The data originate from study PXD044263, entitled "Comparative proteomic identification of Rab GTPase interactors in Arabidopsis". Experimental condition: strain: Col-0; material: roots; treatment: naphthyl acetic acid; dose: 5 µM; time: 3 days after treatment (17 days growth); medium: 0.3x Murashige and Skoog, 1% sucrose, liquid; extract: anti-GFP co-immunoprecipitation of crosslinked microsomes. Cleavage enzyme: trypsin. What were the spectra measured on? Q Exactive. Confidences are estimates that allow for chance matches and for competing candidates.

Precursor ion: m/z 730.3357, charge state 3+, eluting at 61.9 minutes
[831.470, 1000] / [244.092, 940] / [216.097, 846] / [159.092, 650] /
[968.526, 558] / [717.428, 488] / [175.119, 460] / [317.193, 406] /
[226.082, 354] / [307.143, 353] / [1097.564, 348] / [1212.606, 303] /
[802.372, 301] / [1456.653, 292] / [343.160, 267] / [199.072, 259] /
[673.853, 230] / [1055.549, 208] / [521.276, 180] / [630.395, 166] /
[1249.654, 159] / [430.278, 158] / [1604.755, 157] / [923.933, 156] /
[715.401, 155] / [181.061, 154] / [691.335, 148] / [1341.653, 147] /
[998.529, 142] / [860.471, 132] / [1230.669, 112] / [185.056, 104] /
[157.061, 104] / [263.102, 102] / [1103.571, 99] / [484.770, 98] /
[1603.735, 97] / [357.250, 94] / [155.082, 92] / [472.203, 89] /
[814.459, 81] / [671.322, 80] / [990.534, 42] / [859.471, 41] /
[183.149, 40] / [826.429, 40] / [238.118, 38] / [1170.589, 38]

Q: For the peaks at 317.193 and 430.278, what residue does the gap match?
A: A gap of 113.085 fits leucine or isoleucine (L/I), residue mass 113.084.

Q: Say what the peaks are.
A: 159.092 [imm W], 175.119 [y1], 216.097 [a2], 226.082 [b2-H2O], 244.092 [b2], 263.102 [internal-FD], 317.193 [y3], 343.160 [b3], 430.278 [y4], 484.770 [y9 2+], 630.395 [y6], 671.322 [y12 2+], 717.428 [y7], 802.372 [y14 2+], 831.470 [y8], 923.933 [y16 2+], 968.526 [y9], 1097.564 [y10], 1212.606 [y11], 1341.653 [y12], 1456.653 [y13], 1603.735 [y14]

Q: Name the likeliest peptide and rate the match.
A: NEVGWFDEDEHNSSLIAAR - secure